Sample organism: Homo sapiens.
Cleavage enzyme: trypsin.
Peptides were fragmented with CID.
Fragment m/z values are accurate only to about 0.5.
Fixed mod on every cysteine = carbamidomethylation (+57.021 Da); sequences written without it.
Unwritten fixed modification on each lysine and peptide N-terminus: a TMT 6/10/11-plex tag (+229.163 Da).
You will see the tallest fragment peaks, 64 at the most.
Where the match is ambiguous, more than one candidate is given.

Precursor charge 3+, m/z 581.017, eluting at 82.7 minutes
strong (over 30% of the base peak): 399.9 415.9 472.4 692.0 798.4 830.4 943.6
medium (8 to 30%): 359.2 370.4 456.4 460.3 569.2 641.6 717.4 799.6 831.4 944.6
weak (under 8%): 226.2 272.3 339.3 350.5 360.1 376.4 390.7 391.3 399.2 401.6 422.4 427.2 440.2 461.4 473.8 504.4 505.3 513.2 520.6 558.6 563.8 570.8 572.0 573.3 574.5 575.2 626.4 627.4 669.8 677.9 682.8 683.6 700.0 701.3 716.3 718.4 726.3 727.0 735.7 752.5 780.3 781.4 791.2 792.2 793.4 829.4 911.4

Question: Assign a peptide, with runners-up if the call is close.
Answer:
* ILTCLLPQLTSPR (prob. 0.99)

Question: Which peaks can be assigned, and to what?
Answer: 272.3 (y2); 359.2 (y3); 460.3 (y4); 573.3 (y5); 701.3 (y6); 798.4 (y7); 399.9 (y7^2); 717.4 (b4); 830.4 (b5); 415.9 (b5^2); 943.6 (b6); 472.4 (b6^2); 641.6 (b9^2); 692.0 (b10^2); 390.7 (y7-H2O^2); 456.4 (y8^2 or b2); 360.1 (y3 13C); 461.4 (y4 13C); 718.4 (b4 13C); 799.6 (y7 13C); 831.4 (b5 13C); 944.6 (b6 13C)

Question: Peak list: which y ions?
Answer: y2, y3, y4, y5, y6 and y7.

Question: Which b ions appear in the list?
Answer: b4, b5, b6, b9 and b10.

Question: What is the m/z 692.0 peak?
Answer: The peak at m/z 692.0 belongs to b10^2, i.e. the first 10 residues (ILTCLLPQLT), charge 2+.

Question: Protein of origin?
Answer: Cullin-associated NEDD8-dissociated protein 1 (CAND1, Q86VP6), residues 176 to 188.